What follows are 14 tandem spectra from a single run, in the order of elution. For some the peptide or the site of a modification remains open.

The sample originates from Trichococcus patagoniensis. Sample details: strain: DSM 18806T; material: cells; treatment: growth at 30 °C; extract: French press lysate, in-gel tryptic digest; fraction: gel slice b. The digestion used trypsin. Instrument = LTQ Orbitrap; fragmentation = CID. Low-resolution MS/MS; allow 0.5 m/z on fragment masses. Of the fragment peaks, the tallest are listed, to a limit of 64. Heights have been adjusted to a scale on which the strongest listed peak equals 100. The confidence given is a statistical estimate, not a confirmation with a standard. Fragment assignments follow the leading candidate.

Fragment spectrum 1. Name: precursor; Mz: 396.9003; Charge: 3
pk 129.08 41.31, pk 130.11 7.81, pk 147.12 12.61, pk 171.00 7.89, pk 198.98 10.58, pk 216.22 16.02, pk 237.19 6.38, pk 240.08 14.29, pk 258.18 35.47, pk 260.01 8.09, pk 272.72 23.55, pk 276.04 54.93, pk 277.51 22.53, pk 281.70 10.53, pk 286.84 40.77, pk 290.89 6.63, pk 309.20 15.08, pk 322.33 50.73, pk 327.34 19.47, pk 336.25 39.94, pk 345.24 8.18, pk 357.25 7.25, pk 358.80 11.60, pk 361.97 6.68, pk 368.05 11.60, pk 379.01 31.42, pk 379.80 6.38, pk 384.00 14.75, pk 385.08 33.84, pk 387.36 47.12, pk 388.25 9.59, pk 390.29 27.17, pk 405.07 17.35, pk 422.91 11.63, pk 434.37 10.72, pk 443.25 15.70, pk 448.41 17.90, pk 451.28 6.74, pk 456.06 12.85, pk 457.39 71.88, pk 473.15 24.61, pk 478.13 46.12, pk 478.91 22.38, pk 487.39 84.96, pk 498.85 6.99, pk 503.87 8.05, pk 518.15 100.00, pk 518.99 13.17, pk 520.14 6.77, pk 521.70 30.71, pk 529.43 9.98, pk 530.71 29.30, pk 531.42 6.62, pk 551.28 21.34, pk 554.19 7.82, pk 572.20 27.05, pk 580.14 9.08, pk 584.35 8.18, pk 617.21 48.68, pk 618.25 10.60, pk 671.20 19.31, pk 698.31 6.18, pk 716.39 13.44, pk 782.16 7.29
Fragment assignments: y1 147.12; y2 276.04; y3 405.07; y4 518.15; y5 617.21; y5++ 309.20; y6 716.39; y6++ 358.80; y7++ 422.91; y8++ 487.39; y9++ 551.28; y9+++ 368.05; b4 473.15; b4++ 237.19; b5 572.20; b5++ 286.84; b6 671.20; b6++ 336.25; b8++ 457.39; b9++ 521.70; y1-H2O 129.08; y6-H2O 698.31; b2-NH3 198.98; b5-H2O 554.19; b5-H2O++ 277.51; y4 isotope 518.99; y5 isotope 618.25
Shortlist:
  SKEKVVLEEK	secure, 99%
Share of listed intensity explained: 56%
Bond coverage: 9 of 9
Source protein: Aldehyde-alcohol dehydrogenase (C8U37_1337, A0A2T5I843)
Location: 2-11
Residues the ladder does not order: none

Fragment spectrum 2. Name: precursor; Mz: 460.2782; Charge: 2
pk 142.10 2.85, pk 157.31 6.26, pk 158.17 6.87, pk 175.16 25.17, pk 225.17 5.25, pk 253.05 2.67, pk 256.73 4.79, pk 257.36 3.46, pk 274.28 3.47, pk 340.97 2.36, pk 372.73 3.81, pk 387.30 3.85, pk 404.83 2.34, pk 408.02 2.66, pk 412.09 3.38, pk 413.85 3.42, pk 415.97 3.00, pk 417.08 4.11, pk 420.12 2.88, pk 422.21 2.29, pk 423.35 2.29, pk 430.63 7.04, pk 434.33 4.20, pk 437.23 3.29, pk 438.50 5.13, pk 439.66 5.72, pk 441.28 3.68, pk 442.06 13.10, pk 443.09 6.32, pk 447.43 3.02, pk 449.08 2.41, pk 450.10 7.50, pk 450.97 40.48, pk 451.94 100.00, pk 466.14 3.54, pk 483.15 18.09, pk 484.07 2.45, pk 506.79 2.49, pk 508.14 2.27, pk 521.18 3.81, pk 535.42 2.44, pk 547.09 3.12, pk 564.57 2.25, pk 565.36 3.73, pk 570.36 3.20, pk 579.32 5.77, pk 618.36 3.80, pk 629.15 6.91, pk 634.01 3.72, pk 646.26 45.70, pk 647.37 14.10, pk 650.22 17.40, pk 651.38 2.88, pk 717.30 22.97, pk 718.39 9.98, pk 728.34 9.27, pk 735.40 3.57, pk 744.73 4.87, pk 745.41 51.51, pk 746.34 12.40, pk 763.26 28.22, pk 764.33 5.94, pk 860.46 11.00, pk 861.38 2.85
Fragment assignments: y1 175.16; y2 274.28; y3 437.23; y4 508.14; y5 579.32; y6 650.22; y7 763.26; b4 412.09; b5 483.15; b6 646.26; b7 745.41; y3-NH3 420.12; b2-NH3 253.05; b5-NH3 466.14; b6-NH3 629.15; b7-NH3 728.34; a7 717.30; parent-H2O++ 450.97; b5 isotope 484.07; b6 isotope 647.37; y6 isotope 651.38; b7 isotope 746.34; y7 isotope 764.33
Shortlist:
  RLAAAYVR	secure, 99%
Share of listed intensity explained: 54%
Bond coverage: 7 of 7
Source protein: Large ribosomal subunit protein bL17 (rplQ, A0A2T5IP66)
Location: 60-67
Residues the ladder does not order: none

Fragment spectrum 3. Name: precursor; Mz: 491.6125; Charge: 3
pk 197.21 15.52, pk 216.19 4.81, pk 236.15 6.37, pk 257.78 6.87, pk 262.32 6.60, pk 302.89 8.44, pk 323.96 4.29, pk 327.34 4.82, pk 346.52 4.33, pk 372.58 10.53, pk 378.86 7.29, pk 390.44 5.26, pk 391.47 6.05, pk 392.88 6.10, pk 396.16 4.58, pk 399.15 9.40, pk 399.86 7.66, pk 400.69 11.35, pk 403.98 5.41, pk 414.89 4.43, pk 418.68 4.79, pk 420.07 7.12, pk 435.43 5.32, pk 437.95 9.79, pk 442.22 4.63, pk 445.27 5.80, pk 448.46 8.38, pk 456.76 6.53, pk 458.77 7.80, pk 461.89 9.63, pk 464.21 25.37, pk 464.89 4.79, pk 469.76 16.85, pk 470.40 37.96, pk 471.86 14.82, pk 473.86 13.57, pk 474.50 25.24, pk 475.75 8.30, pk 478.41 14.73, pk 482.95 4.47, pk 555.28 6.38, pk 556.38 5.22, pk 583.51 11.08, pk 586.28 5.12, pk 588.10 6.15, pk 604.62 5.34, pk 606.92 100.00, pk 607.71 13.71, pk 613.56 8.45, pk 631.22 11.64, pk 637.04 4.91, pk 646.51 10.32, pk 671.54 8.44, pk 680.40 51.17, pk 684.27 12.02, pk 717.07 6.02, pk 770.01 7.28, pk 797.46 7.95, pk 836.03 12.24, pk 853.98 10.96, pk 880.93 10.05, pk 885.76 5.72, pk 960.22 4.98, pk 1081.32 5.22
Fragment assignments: y6++ 378.86; y10++ 606.92; y11++ 680.40; y11-H2O++ 671.54; b8-H2O++ 471.86
Shortlist:
  LM(ox)DLVEKDIKPR	favoured, 80%
  other	outside chance, 20%

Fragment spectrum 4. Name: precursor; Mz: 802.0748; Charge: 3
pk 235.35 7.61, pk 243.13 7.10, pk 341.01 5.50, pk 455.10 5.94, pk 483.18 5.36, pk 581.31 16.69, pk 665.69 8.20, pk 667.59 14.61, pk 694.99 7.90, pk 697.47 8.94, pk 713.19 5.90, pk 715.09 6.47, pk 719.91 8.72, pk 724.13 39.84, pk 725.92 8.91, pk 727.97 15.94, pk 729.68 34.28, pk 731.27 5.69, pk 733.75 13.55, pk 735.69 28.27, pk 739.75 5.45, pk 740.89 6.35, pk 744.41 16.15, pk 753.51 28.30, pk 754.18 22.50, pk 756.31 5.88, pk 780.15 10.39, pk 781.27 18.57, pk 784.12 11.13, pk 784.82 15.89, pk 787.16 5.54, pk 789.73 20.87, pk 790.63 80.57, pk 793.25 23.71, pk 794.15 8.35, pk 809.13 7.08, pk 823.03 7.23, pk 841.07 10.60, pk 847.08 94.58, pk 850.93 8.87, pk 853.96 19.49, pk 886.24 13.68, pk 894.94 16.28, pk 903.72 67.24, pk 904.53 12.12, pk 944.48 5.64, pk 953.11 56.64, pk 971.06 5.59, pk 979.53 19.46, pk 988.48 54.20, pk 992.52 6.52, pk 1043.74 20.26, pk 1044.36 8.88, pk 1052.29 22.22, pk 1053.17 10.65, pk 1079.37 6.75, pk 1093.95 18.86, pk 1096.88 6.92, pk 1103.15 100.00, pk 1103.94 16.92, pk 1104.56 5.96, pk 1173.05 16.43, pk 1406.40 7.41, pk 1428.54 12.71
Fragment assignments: y15++ 789.73; y16++ 847.08; y17++ 903.72; y18++ 953.11; y19++ 988.48; y21++ 1103.15; b5-NH3 483.18; b6-H2O 581.31; y9-NH3 or y19-H2O++ 979.53; b20++ or y20-H2O++ 1043.74
Shortlist:
  AQTQAVLNGEEPVAHILPC(cam)GGDK	probable, 90%
Share of listed intensity explained: 38%
Bond coverage: 6 of 22
Source protein: Aspartate-semialdehyde dehydrogenase (asd, A0A2T5IRF1)
Location: 172-194
Residues the ladder does not order: A1-Q2, T3-Q4, G9-K23

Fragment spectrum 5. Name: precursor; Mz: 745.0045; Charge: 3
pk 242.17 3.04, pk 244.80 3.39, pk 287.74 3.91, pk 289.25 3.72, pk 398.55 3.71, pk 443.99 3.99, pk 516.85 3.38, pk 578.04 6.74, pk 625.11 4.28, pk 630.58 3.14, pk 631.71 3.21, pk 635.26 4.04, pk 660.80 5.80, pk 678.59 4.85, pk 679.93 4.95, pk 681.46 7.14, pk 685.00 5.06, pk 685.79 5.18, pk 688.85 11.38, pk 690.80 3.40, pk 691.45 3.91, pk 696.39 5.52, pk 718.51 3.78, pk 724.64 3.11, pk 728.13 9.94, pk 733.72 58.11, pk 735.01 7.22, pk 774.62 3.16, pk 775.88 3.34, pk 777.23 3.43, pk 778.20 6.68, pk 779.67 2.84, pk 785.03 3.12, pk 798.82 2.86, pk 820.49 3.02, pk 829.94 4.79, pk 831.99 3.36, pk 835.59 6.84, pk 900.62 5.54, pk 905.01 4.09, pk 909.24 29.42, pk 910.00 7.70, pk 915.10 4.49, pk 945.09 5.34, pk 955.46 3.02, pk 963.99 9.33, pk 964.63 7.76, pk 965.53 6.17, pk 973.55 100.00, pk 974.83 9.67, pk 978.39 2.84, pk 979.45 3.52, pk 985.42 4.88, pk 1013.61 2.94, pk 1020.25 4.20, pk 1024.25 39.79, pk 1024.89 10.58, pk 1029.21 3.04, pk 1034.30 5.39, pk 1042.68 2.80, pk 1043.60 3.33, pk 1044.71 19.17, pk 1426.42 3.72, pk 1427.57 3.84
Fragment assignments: y9++ 578.04; y13++ 835.59; y14++ 909.24; y15++ 973.55; y16++ 1024.25; b16++ 1043.60
Shortlist:
  WTEFNWSQSYKEKQENE	secure, 99%
Share of listed intensity explained: 35%
Bond coverage: 6 of 16
Source protein: Glucose-6-phosphate 1-dehydrogenase (zwf, A0A2T5ILC9)
Location: 490-506
Residues the ladder does not order: N5-Q8, S9-N16

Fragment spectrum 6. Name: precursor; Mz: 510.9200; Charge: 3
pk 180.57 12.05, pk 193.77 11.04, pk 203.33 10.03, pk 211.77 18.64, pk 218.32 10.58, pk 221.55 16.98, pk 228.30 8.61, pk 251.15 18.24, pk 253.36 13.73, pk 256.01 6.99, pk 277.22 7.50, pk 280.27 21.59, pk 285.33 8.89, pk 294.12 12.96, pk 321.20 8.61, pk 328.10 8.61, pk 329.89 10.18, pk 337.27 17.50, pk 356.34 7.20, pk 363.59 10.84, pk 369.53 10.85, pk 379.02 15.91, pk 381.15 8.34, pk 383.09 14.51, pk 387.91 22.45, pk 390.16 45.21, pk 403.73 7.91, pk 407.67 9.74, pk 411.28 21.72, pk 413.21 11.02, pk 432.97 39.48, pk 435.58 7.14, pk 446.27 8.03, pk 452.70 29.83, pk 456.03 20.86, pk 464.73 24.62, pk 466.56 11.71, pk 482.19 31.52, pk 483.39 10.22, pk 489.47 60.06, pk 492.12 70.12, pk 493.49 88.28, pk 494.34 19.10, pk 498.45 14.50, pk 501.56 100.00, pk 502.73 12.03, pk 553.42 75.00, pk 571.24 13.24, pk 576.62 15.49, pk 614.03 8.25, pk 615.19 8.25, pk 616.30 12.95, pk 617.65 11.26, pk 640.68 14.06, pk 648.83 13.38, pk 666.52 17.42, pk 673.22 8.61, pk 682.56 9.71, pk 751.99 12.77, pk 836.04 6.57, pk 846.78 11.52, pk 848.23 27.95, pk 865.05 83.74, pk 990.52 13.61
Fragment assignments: y3 390.16; y4 553.42; y4++ 277.22; y5 666.52; y8++ 492.12; b8++ 432.97; b9++ 489.47; b10++ 571.24; b11++ 615.19
Shortlist:
  NM(ox)NATFGLIYSQR	secure, 99%
Share of listed intensity explained: 25%
Bond coverage: 5 of 12
Source protein: Adenylosuccinate lyase (C8U37_11340, A0A2T5IIG7)
Location: 344-356
Residues the ladder does not order: N1-T5, F6-L8, Q12-R13

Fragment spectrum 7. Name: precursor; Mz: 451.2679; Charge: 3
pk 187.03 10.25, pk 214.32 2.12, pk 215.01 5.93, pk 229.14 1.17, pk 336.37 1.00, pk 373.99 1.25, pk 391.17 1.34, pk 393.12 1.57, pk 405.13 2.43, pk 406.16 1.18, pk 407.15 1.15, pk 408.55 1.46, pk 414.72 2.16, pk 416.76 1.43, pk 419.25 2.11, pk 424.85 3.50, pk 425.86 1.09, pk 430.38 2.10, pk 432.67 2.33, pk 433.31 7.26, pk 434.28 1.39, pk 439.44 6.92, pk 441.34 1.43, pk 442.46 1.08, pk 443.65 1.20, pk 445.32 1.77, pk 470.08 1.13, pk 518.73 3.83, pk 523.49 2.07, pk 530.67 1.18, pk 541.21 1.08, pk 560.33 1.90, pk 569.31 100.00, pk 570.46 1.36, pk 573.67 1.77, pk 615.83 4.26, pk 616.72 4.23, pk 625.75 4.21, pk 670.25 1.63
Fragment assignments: y9++ 518.73; y10++ 569.31; y11++ 625.75; b2 215.01; a2 187.03
Shortlist:
  TLTSGVEYLLKK	probable, 90%
Share of listed intensity explained: 64%
Bond coverage: 3 of 11
Source protein: Dihydrolipoyl dehydrogenase (C8U37_101220, A0A2T5IRC5)
Location: 99-110
Residues the ladder does not order: S4-K12

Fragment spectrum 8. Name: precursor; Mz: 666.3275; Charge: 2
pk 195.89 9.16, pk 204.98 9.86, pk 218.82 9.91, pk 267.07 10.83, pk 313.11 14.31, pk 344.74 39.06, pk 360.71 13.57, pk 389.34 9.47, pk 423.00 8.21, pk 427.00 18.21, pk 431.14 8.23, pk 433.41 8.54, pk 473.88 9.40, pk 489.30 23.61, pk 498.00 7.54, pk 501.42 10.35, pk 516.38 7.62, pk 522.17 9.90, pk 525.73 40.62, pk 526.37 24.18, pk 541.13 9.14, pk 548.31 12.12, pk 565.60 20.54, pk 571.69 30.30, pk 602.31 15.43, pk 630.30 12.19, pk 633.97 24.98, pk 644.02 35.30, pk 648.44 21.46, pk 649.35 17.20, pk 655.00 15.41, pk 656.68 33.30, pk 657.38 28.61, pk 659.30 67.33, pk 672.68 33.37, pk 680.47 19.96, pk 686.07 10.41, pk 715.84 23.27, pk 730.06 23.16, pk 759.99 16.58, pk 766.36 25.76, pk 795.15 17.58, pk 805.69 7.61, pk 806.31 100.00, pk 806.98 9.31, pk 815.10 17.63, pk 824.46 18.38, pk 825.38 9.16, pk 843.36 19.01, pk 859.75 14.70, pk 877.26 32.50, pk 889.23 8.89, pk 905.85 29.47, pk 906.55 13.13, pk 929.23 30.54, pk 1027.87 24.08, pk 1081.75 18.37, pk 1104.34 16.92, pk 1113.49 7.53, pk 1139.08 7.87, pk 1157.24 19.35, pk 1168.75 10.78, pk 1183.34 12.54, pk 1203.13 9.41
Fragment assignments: y4 489.30; y5 602.31; y6 659.30; y7 806.31; y8 877.26; y10++ 541.13; b5 526.37; b7 730.06; b8 843.36; b11 1157.24; a4 427.00; a5 498.00; parent-H2O++ 657.38
Shortlist:
  YSGFAFGLGQER	secure, 99%
Share of listed intensity explained: 31%
Bond coverage: 7 of 11
Source protein: Phenylalanine--tRNA ligase alpha subunit (pheS, A0A2T5IKL1)
Location: 308-319
Residues the ladder does not order: Y1-S2, G3-F4, G9-E11

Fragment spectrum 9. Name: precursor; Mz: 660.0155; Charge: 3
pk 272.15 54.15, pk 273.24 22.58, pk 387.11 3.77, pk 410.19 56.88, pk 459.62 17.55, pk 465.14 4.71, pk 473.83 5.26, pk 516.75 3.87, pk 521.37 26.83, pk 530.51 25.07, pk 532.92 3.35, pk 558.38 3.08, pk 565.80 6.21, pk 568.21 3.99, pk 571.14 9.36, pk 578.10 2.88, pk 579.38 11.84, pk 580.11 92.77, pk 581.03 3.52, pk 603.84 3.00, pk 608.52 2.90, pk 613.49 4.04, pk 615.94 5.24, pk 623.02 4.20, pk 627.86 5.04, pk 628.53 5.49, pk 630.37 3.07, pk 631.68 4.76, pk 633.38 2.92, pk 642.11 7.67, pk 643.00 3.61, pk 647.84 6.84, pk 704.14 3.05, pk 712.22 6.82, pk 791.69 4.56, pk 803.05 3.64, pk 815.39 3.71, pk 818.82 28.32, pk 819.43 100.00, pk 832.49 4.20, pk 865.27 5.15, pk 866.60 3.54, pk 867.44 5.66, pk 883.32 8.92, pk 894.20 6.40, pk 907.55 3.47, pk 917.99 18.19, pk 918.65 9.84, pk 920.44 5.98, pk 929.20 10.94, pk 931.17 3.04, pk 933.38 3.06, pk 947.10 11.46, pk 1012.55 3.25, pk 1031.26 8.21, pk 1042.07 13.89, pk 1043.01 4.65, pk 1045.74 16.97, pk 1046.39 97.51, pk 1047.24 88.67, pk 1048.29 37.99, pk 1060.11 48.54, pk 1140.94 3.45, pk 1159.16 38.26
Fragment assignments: y7 819.43; y7++ 410.19; y8++ 459.62; y9 1031.26; y13++ 712.22; y15++ 818.82; y16++ 883.32; b9 947.10; b10 1060.11; b10++ 530.51; b11 1159.16; b11++ 580.11; b12++ 628.53; b9-H2O 929.20; b10-H2O++ 521.37; b11-H2O++ 571.14
Shortlist:
  VLENVGM(ox)TSIVPIEFEGK	probable, 90%
Share of listed intensity explained: 48%
Bond coverage: 7 of 17
Source protein: Carboxynorspermidine dehydrogenase (C8U37_12522, A0A2T5IAU4)
Location: 266-283
Residues the ladder does not order: V1-L2, N4-V5, G6-S9, I13-K18

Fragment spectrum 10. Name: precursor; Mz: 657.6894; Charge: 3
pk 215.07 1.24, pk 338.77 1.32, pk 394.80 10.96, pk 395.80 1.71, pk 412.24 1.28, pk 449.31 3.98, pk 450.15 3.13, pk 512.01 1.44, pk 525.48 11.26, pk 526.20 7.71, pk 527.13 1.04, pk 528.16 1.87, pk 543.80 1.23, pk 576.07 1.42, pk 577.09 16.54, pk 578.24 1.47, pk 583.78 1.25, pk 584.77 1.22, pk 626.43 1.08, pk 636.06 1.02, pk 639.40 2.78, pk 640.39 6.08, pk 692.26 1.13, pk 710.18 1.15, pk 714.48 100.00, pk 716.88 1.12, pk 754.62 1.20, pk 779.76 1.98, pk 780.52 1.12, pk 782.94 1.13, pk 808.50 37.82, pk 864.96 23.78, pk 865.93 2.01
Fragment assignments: y12++ 714.48; y14++ 808.50; y15++ 864.96; y15+++ 577.09; b5-H2O 526.20; b5-H2O isotope 527.13
Shortlist:
  EIIGMPEDIKESIQQLK	probable, 90%
Share of listed intensity explained: 74%
Bond coverage: 3 of 16
Source protein: UDP-galactopyranose mutase (C8U37_10244, A0A2T5IQ39)
Location: 262-278
Residues the ladder does not order: E1-I2, G4-M5, P6-K17

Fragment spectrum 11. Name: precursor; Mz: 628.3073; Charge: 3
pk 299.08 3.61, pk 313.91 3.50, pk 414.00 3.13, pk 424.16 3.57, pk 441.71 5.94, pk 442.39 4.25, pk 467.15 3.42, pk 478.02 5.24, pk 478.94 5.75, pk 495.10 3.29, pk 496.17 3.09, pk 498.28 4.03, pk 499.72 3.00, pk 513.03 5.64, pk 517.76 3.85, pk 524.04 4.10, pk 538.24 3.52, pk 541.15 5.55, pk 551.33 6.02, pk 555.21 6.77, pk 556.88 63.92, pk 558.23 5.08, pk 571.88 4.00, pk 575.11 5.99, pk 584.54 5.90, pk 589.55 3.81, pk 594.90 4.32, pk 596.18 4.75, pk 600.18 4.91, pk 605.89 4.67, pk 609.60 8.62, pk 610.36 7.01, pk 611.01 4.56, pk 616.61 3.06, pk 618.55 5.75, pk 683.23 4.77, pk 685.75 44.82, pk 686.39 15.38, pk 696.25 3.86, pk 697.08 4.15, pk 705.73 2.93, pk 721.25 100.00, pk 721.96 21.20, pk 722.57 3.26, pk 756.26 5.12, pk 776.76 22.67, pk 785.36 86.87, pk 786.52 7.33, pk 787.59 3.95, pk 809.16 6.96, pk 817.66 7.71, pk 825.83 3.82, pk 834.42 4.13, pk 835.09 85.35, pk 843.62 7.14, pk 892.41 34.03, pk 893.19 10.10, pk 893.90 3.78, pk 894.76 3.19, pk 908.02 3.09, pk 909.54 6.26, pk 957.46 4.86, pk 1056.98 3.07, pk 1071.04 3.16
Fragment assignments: y5 575.11; y7 809.16; y12++ 685.75; y13++ 721.25; y14++ 785.36; y15++ 835.09; y15+++ 556.88; y16++ 892.41; b3 313.91; b5 513.03; b5-H2O 495.10; y14-NH3++ or y14-H2O++ 776.76
Shortlist:
  VDVQALDADFYAFSGHK	secure, 99%
Share of listed intensity explained: 63%
Bond coverage: 7 of 16
Source protein: cysteine desulfurase (C8U37_1128, A0A2T5IIS8)
Location: 209-225
Residues the ladder does not order: L6-F10, Y11-A12, F13-K17

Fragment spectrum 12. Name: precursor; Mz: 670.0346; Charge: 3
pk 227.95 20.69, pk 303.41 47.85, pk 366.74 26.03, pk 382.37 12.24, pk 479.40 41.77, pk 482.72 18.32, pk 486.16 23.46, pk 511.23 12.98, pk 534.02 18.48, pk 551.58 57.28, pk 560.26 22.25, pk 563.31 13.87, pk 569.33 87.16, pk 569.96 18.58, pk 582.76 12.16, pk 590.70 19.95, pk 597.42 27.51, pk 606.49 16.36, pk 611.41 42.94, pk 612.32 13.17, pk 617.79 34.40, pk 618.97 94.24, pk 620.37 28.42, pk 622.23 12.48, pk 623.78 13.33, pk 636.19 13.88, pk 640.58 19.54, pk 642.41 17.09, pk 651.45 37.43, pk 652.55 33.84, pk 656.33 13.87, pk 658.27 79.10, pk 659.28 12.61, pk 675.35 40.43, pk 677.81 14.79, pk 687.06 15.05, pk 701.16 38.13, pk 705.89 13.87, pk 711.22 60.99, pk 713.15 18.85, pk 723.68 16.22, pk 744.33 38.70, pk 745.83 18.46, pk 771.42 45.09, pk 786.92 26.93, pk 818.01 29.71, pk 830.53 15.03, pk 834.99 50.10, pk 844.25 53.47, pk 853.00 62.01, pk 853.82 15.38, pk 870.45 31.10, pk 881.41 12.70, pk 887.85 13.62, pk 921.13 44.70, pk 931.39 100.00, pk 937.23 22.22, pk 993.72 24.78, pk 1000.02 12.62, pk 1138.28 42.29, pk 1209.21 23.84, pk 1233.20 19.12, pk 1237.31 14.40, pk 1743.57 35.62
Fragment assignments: y7 658.27; y8 771.42; y9 870.45; y14++ 701.16; b10++ 534.02; b11++ 569.96; b12++ 618.97; b14++ 711.22; b16++ 818.01; b19++ 931.39; y17++ or b17-H2O++ 844.25; y7 isotope 659.28
Shortlist:
  ASYPSTVLM(ox)TAVLANVAGVK	probable, 90%
Share of listed intensity explained: 30%
Bond coverage: 8 of 19
Source protein: Histidinol dehydrogenase (hisD, A0A2T5IDB5)
Location: 120-139
Residues the ladder does not order: A1-T6, V7-T10, N15-V16, A17-V19

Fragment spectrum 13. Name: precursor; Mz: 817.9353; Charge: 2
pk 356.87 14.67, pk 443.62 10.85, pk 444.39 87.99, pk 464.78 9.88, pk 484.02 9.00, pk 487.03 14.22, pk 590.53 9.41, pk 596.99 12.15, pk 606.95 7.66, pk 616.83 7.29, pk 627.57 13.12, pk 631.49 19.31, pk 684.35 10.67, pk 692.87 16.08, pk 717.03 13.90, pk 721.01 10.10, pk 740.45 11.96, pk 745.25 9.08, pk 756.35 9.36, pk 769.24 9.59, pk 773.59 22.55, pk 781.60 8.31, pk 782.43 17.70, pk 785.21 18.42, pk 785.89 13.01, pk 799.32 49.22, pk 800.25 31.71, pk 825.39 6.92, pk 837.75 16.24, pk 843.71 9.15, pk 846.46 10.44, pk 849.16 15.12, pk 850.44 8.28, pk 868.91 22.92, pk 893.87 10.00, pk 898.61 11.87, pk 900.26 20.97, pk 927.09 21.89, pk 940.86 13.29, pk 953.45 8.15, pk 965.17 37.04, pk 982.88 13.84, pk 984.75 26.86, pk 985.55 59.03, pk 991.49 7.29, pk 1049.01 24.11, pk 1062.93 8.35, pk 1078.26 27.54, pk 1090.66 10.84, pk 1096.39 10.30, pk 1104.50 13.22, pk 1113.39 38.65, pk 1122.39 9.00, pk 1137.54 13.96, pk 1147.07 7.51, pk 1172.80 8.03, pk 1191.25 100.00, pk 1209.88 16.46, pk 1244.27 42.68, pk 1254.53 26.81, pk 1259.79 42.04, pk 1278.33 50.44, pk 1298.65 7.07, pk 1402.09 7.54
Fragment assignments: y3 356.87; y7 785.21; y9 985.55; y10 1113.39; y11 1244.27; b9 965.17; b10 1078.26; b11 1191.25; b12 1278.33; y10-NH3 1096.39; y12-NH3 1298.65
Shortlist:
  MTSAMQSLDLLSPLK	secure, 99%
Share of listed intensity explained: 32%
Bond coverage: 8 of 14
Source protein: Exodeoxyribonuclease 7 large subunit (xseA, A0A2T5IKH0)
Location: 382-396
Residues the ladder does not order: M1-A4, S7-L8, P13-K15

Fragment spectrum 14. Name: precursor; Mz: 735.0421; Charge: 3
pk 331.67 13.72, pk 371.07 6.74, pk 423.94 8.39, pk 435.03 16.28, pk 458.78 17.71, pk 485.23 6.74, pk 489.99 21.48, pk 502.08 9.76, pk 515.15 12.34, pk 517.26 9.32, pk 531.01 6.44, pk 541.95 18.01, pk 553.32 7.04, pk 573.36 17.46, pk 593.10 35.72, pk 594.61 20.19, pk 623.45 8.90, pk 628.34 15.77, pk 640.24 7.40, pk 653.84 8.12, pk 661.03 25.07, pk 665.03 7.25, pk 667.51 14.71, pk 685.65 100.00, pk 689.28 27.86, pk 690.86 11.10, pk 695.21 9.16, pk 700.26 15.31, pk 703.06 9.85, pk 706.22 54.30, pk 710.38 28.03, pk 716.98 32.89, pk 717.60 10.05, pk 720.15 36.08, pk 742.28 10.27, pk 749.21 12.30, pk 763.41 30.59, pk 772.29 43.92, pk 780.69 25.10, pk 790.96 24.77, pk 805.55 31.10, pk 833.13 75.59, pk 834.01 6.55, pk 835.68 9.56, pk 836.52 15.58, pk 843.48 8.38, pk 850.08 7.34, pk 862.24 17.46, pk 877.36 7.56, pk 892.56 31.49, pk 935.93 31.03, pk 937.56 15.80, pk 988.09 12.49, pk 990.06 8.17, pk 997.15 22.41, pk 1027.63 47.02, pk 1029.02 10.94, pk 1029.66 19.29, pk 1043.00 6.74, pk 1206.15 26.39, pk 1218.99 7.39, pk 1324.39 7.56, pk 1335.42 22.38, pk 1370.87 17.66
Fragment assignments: y6 593.10; y7 706.22; y8++ 435.03; y9 997.15; y12++ 685.65; y13++ 742.28; b7 720.15; b8 833.13; b12++ 667.51; b13++ 749.21; b14++ 805.55; b19++ 1029.02; b11-H2O++ 594.61; b8 isotope 834.01
Shortlist:
  AAADYLDIPLYQYLGGFNAK	probable, 90%
Share of listed intensity explained: 35%
Bond coverage: 7 of 19
Source protein: Enolase (eno, A0A2T5IN80)
Location: 121-140
Residues the ladder does not order: A1-D7, P9-Y11, G15-A19